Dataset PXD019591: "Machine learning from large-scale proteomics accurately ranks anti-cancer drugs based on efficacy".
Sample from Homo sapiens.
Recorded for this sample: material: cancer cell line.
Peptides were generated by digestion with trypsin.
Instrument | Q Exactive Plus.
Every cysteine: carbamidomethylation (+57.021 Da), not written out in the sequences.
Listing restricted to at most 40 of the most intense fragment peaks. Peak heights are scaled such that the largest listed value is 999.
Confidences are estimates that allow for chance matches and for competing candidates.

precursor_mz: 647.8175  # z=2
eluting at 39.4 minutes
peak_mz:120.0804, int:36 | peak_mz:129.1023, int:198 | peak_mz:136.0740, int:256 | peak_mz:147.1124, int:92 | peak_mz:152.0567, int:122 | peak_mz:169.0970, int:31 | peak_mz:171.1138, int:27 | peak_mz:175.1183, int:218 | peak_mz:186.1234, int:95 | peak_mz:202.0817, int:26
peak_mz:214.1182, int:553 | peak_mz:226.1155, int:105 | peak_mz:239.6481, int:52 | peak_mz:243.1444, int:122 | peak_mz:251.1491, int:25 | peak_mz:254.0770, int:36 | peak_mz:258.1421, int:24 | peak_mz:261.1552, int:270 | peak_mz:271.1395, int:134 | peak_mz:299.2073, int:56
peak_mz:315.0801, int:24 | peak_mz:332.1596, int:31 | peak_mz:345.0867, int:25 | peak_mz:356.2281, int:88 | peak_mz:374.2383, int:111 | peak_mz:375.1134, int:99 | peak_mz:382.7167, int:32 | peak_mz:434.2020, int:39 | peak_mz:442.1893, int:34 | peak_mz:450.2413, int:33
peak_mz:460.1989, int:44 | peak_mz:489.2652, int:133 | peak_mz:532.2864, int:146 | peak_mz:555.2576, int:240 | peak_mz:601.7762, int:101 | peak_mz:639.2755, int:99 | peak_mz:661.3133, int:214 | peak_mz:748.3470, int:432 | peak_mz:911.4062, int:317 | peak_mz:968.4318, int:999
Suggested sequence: GGVIGYSGDDINK, probability 99%
Mods: none
Molecular formula: C55H87N15O21
Matched intensity: 70%
Cleavages seen: 9 of 12
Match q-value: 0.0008
Taxon: Homo sapiens
Specificity: one end was not made by the enzyme
Order taken from the database: G1-V3, G8-D9
Matched peaks: y(1)-H2O 129.1023, imm(Y) 136.0740, y(1) 147.1124, IG internal 171.1138, a(3) 186.1234, b(3) 214.1182, y(2)-H2O 243.1444, y(2) 261.1552, y(3)-H2O 356.2281, y(3) 374.2383, SGDD internal 375.1134, y(4) 489.2652, y(6) 661.3133, y(7) 748.3470, y(8) 911.4062, y(9) 968.4318